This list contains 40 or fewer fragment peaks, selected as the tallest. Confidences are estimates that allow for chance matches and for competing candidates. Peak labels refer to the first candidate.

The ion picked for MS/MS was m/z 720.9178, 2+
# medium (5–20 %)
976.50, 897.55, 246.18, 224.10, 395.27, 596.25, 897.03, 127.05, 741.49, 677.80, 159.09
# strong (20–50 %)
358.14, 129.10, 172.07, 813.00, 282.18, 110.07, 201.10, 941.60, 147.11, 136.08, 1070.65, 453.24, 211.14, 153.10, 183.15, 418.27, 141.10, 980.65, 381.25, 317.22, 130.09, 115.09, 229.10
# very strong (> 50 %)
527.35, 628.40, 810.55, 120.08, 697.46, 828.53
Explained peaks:
* 147.11 = y1 +K
* 246.18 = y2 +V
* 317.22 = y3 +A
* 527.35 = y5 +PL
* 697.46 = y7 +GL
* 810.55 = y8 +L
* 980.65 = y10 +GI
* 172.07 = b2 +GN
* 129.10 = y1-H2O
* 130.09 = y1-NH3
* 282.18 = int PLA
* 395.27 = int LPLA
Peptide call: GNMGTGILGLPLAVK
Probability correct: 99%
Not ruled out: none in contention
Mods: none | Monoisotopic mass: 1439.8170 Da | Backbone bonds with an ion: 8 of 14 | From protein: Proton-coupled amino acid transporter 2 (SLC36A2, Q495M3) | Protein's organism: Homo sapiens | Residues the ladder does not order: G1-N2, M3-T5, G6-I7, G9-L10, P11-L12

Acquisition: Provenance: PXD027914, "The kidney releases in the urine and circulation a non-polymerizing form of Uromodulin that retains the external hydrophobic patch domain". Sample organism: Homo sapiens. Recorded for this sample: material: urine; method: Orbitrap Exploris 480, FAIMS 3 compensation voltages, 180 min gradient. Proteins were digested with trypsin. The method of fragmentation was HCD.